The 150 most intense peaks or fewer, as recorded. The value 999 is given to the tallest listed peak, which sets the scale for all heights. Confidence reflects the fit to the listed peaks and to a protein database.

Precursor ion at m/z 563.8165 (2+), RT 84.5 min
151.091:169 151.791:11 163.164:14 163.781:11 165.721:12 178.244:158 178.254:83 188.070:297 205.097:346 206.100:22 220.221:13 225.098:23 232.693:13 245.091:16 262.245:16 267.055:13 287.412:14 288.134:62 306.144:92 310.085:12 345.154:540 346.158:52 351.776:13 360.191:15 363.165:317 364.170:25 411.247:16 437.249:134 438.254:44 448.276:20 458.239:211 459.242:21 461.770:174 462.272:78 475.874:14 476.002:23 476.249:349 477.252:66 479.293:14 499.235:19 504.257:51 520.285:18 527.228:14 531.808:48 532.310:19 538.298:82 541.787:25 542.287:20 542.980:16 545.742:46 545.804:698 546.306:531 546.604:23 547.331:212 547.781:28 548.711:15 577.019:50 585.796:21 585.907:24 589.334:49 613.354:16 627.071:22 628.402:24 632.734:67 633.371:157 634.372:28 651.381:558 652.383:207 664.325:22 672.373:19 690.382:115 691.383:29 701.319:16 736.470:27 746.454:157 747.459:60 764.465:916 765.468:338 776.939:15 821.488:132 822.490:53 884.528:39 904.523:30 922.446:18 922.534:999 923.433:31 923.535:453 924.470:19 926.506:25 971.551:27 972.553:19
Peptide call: HSLVTILGTW (almost certain)
Modifications: none | Chemical formula: C53H83N13O14 | Theoretical neutral mass: 1125.6182 Da | Precursor mass error: +0.2 ppm | Cleavages seen: 7 of 9 | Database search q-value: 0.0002 | From protein: Membrane-bound acylglycerophosphatidylinositol O-acyltransferase MBOAT7 (MBOAT7, Q96N66) | Observed mass: 1125.618 Da
Ions assigned: b9 at 922.53; b7 at 764.47; b6 at 651.38; y3-H2O at 345.15; b9 isotope at 923.54; y4 at 476.25; y1 at 205.10; b7 isotope at 765.47; y3 at 363.17; y4-H2O at 458.24; b6 isotope at 652.38; b9 2+ at 461.77; b7-H2O at 746.45; b6-H2O at 633.37; b4 at 437.25; b8 at 821.49; y6 at 690.38; y2 at 306.14; b5 at 538.30; b9 2+ isotope at 462.27; y4 isotope at 477.25; y2-H2O at 288.13; b7-H2O isotope at 747.46; b8 isotope at 822.49; y3-H2O isotope at 346.16; y5 at 589.33; b4 isotope at 438.25; y8-H2O at 884.53; b9-H2O at 904.52; y6 isotope at 691.38; b6-H2O isotope at 634.37; y9-H2O at 971.55; a7 at 736.47; y3 isotope at 364.17; b2 at 225.10; y1 isotope at 206.10; y4-H2O isotope at 459.24; y9-H2O isotope at 972.55; y6-H2O at 672.37; b5-H2O at 520.29; b8 2+ at 411.25

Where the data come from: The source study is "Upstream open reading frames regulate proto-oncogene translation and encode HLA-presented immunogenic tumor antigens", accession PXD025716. Sample species: Homo sapiens. Conditions of this sample: material: CD34-enriched hematopoietic progenitor cells from mobilized blood; clinical group: benign (no hematological malignancy); extract: HLA class I peptides (W6/32 immunoaffinity); method: nano-LC-MS/MS, Orbitrap Fusion Lumos, CID, positive. Keep in mind that nobody digested this sample with a protease before measuring it. Fragmentation: CID.